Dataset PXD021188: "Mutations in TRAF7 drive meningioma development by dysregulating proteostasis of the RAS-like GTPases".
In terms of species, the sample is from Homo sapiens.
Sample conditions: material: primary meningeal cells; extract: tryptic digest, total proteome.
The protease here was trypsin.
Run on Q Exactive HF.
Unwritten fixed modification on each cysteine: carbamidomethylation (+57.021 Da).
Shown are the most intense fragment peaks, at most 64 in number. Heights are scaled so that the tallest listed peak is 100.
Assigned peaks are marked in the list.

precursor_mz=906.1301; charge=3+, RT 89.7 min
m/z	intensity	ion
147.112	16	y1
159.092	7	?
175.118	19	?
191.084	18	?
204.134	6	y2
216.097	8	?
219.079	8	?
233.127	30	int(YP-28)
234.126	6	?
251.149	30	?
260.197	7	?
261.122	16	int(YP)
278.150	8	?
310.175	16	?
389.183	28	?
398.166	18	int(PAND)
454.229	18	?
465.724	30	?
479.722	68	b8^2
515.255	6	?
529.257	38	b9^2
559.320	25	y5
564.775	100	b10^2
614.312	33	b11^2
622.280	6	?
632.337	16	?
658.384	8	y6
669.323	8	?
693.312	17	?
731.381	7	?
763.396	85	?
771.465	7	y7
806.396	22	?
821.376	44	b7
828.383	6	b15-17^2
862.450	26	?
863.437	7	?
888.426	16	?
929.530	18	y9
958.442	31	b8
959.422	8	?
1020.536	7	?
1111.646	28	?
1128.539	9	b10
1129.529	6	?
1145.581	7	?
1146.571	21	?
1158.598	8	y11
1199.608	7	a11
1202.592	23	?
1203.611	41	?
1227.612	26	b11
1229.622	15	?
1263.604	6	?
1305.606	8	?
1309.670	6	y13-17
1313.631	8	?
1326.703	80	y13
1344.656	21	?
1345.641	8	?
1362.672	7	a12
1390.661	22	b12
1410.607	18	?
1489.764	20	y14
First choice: IRYESGDHVAVYPANDSALVNQLGK (confidence 0.99)
PTMs: none
Chemical formula: C119H186N34O39
Mass error: +2.5 ppm
Explained intensity: 50%
Protein match: NADPH--cytochrome P450 reductase (POR, P16435)
Protein positions: 312-336
Neutral mass: 2715.368 Da